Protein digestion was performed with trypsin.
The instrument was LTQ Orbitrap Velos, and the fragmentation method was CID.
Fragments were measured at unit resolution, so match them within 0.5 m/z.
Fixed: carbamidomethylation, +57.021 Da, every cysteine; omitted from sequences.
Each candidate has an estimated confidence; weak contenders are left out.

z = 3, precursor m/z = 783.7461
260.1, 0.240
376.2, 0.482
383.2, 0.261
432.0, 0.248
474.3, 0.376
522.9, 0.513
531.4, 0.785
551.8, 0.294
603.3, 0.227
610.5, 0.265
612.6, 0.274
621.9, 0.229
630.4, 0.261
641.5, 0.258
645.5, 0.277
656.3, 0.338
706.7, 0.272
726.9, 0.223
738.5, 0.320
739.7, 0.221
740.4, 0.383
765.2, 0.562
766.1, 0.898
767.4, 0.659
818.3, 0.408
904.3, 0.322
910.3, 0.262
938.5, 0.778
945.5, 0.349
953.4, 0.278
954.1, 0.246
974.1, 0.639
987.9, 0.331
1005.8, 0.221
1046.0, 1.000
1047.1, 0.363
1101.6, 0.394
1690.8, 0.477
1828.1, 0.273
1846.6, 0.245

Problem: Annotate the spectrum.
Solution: y(2) (260.1), y(4) (474.3), y(5) (531.4), y(6) (630.4), y(8) (945.5), y(15)^2+ (904.3), y(17)^2+ (1005.8), b(6) (641.5), b(13)^2+ (767.4), b(15)^2+ (910.3), b(16)^2+ (938.5), b(17)^2+ (987.9), b(18)^2+ (1046.0), y(10)-18^2+ or y(15)^3+ (603.3), y(10)^2+ or b(11)-18^2+ (612.6), y(16)-17^2+ or y(16)-18^2+ (953.4)

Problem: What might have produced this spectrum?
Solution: ILLSDVKDEIDYEWVGVDLK
Conf.: firm

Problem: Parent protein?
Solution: Sorting nexin MVP1 (BN1708_002735, A0A0G4L0F6), residues 156 to 175; it is shared, with other genes numbering 3.

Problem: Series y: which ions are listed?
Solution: y2, y4, y5, y6, y8, y15 and y17.

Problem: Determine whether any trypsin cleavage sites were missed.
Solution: missed=1; after K7.